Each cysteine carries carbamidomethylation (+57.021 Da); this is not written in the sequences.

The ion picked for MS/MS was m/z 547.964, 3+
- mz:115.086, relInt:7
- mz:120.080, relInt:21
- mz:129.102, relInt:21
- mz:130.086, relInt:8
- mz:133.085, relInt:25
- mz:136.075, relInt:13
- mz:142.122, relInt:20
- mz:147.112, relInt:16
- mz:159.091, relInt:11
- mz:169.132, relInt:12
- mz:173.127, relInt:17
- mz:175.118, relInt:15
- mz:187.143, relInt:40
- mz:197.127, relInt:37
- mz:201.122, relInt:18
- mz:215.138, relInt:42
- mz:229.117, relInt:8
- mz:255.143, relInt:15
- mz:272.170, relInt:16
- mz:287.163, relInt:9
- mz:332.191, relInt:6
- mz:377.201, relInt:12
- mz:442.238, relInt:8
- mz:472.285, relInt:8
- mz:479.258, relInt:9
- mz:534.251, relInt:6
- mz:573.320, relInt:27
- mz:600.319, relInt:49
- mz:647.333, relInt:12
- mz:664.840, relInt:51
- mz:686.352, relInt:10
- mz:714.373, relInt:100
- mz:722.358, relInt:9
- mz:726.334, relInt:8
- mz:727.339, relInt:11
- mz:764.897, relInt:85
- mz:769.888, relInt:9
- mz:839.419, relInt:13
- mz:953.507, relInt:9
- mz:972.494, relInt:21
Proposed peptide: ITVEARPVELMMPR (99%)
Modifications: none
Theoretical neutral mass: 1640.8742 Da
Explained intensity: 64%
Bond coverage: 9 of 13
Order taken from the database: A5-R6, P7-E9
Peak assignments:
mz,ion
173.127,int. TV-CO
175.118,y1
187.143,a2
197.127,b2-H2O
201.122,int. TV
215.138,b2
229.117,int. VE
255.143,y2-NH3
272.170,y2
534.251,y4
600.319,y10++
647.333,y5
664.840,y11++
714.373,y12++
764.897,y13++
972.494,y8
Probable second peptide in the scan: TESHTGLLLLPVTEK, 3+, precursor 546.64. Ions: y1 147.112, y3 377.201, y5 573.320, b7 726.334, b8 839.419

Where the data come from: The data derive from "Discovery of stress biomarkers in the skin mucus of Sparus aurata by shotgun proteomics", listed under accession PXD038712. Species: Sparus aurata. Sample details: material: skin mucus; treatment: repeated net-handling. Digestion of the proteins employed trypsin. Instrument: Q Exactive.